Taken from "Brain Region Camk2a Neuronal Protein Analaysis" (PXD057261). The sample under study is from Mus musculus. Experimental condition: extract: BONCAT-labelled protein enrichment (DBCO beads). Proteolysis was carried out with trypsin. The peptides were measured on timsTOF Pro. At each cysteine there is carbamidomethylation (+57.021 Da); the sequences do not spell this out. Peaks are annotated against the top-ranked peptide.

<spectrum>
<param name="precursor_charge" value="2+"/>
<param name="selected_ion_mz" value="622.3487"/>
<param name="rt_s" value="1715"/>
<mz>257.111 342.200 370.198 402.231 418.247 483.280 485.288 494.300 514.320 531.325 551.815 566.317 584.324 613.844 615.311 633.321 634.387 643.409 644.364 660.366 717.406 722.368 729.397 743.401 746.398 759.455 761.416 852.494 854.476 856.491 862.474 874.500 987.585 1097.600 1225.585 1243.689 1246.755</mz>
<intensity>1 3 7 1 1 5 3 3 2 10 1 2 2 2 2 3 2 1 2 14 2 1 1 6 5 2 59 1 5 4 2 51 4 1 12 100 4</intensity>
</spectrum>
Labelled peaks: 418.247 y3 +RDK | 531.325 y4 +L | 660.366 y5 +E | 761.416 y6 +T | 874.500 y7 +L | 987.585 y8 +I | 494.300 y8++ | 551.815 y9++ +D | 257.111 b2 +[+27.9949]-ID | 370.198 b3 +I | 483.280 b4 +L | 584.324 b5 +T | 1097.600 b9 | 743.401 y6-H2O | 856.491 y7-H2O | 485.288 y8-H2O++ | 566.317 b5-H2O | 342.200 a3 | 613.844 p-NH3++ | 1243.689 p
Peptide call: [+27.9949]-IDILTELRDK
Certainty: 0.90
Not ruled out: none
PTMs: formylation on the N-terminus; Molecular formula: C54H94N14O19; Calculated mass: 1242.6820 Da; Intensity explained: 85%; Bond coverage: 8 of 9; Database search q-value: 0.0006; Source protein: Kinesin-like protein KIF2A (Kif2a, P28740); Location: 670-679; Species: Mus musculus; Order not fixed by the main ion series: R8-D9